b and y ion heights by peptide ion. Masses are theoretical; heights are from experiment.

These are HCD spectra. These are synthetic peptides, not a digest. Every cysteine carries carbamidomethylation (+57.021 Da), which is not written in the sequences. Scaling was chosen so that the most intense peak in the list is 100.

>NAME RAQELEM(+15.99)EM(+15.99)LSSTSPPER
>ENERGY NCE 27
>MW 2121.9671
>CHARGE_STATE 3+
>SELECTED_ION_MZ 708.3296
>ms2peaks
mz 175.119 ab 6 ann y1; mz 228.146 ab 2 ann b2; mz 249.637 ab 25 ann y4^2; mz 293.153 ab 2 ann y5^2; mz 299.669 ab 1 ann b5^2; mz 356.204 ab 8 ann b3;
mz 364.190 ab 2 ann b6^2; mz 387.193 ab 1 ann y7^2; mz 401.214 ab 10 ann y3; mz 437.708 ab 9 ann b7^2; mz 485.247 ab 14 ann b4; mz 498.267 ab 80 ann y4;
mz 502.229 ab 40 ann b8^2; mz 560.769 ab 3 ann y10^2; mz 575.747 ab 97 ann b9^2; mz 585.299 ab 48 ann y5; mz 598.331 ab 32 ann b5; mz 625.290 ab 1 ann y11^2;
mz 632.289 ab 21 ann b10^2; mz 675.805 ab 38 ann b11^2; mz 686.347 ab 37 ann y6; mz 698.808 ab 2 ann y12^2; mz 719.321 ab 2 ann b12^2; mz 727.373 ab 43 ann b6;
mz 769.845 ab 1 ann b13^2; mz 773.379 ab 65 ann y7; mz 860.411 ab 100 ann y8; mz 874.409 ab 21 ann b7; mz 973.495 ab 33 ann y9; mz 1003.451 ab 33 ann b8;
mz 1120.530 ab 5 ann y10; mz 1150.487 ab 33 ann b9; mz 1249.573 ab 3 ann y11; mz 1263.571 ab 8 ann b10; mz 1350.603 ab 4 ann b11; mz 1437.635 ab 1 ann b12;
mz 1625.715 ab 3 ann b14; mz 1966.873 ab 1 ann y17
//

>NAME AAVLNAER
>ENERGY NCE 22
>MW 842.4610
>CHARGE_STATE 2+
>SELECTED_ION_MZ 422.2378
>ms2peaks
mz 143.081 ab 26 ann b2; mz 175.119 ab 3 ann y1; mz 242.150 ab 41 ann b3; mz 245.124 ab 1 ann y4^2; mz 301.666 ab 5 ann y5^2; mz 304.162 ab 5 ann y2;
mz 351.201 ab 39 ann y6^2; mz 355.234 ab 6 ann b4; mz 375.199 ab 11 ann y3; mz 386.719 ab 5 ann y7^2; mz 469.277 ab 1 ann b5; mz 489.242 ab 75 ann y4;
mz 540.314 ab 1 ann b6; mz 602.326 ab 100 ann y5; mz 669.357 ab 1 ann b7; mz 701.394 ab 47 ann y6; mz 772.431 ab 5 ann y7
//

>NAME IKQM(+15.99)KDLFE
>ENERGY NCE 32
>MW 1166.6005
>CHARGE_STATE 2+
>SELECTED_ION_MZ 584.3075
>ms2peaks
mz 148.060 ab 45 ann y1; mz 242.186 ab 38 ann b2; mz 295.129 ab 74 ann y2; mz 370.245 ab 19 ann b3; mz 380.705 ab 9 ann b6^2; mz 437.247 ab 11 ann b7^2;
mz 463.718 ab 2 ann y7^2; mz 510.781 ab 31 ann b8^2; mz 517.280 ab 4 ann b4; mz 527.766 ab 100 ann y8^2; mz 645.375 ab 8 ann b5; mz 651.335 ab 24 ann y5;
mz 760.402 ab 26 ann b6; mz 798.370 ab 19 ann y6; mz 873.486 ab 30 ann b7; mz 926.429 ab 33 ann y7; mz 1020.555 ab 8 ann b8; mz 1054.524 ab 14 ann y8
//

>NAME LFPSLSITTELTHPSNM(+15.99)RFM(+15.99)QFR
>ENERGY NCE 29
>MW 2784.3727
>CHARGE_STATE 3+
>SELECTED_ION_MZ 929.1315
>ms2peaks
mz 175.119 ab 24 ann y1; mz 261.160 ab 43 ann b2; mz 645.361 ab 31 ann b6; mz 673.311 ab 17 ann y10^2; mz 741.840 ab 14 ann y11^2; mz 913.427 ab 15 ann y14^2;
mz 963.951 ab 42 ann y15^2; mz 1014.475 ab 100 ann y16^2; mz 1071.017 ab 31 ann y17^2; mz 1114.533 ab 67 ann y18^2; mz 1171.075 ab 15 ann y19^2; mz 1214.591 ab 32 ann y20^2;
mz 1263.117 ab 71 ann y21^2
//

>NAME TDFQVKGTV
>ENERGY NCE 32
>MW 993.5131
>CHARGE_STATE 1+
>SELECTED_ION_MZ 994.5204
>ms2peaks
mz 118.086 ab 1 ann y1; mz 217.082 ab 28 ann b2; mz 219.134 ab 2 ann y2; mz 364.150 ab 51 ann b3; mz 404.250 ab 97 ann y4; mz 492.209 ab 100 ann b4;
mz 503.319 ab 29 ann y5; mz 591.277 ab 44 ann b5; mz 631.377 ab 4 ann y6; mz 719.372 ab 3 ann b6; mz 776.394 ab 26 ann b7; mz 778.446 ab 12 ann y7;
mz 877.441 ab 13 ann b8
//

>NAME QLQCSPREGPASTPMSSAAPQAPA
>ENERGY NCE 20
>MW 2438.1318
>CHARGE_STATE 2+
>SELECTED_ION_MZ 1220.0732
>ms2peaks
mz 187.108 ab 4 ann y2; mz 258.145 ab 3 ann y3; mz 370.208 ab 1 ann b3; mz 483.256 ab 71 ann y5; mz 554.293 ab 10 ann y6; mz 617.271 ab 2 ann b5;
mz 625.330 ab 1 ann y7; mz 712.362 ab 1 ann y8; mz 799.394 ab 3 ann y9; mz 911.941 ab 1 ann y19^2; mz 955.457 ab 1 ann y20^2; mz 978.949 ab 11 ann b19^2;
mz 999.468 ab 3 ann b8; mz 1027.475 ab 12 ann b20^2; mz 1027.488 ab 12 ann y11; mz 1035.473 ab 2 ann y21^2; mz 1056.489 ab 2 ann b9; mz 1091.504 ab 17 ann b21^2;
mz 1099.502 ab 6 ann y22^2; mz 1127.023 ab 100 ann b22^2; mz 1128.535 ab 2 ann y12; mz 1175.549 ab 3 ann b23^2; mz 1215.567 ab 2 ann y13; mz 1224.579 ab 1 ann b11;
mz 1311.611 ab 3 ann b12; mz 1383.657 ab 1 ann y15; mz 1412.659 ab 9 ann b13; mz 1440.679 ab 2 ann y16; mz 1640.752 ab 2 ann b15; mz 1822.875 ab 2 ann y19;
mz 1885.853 ab 4 ann b18; mz 1956.890 ab 25 ann b19
//

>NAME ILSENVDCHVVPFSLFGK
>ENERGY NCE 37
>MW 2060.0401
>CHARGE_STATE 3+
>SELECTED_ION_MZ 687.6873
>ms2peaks
mz 147.113 ab 25 ann y1; mz 204.134 ab 60 ann y2; mz 227.175 ab 32 ann b2; mz 351.203 ab 55 ann y3; mz 464.287 ab 15 ann y4; mz 551.319 ab 20 ann y5;
mz 645.837 ab 6 ann y11^2; mz 795.440 ab 100 ann y7; mz 894.508 ab 23 ann y8; mz 917.943 ab 9 ann y16^2; mz 993.577 ab 18 ann y9; mz 1405.693 ab 5 ann y12
//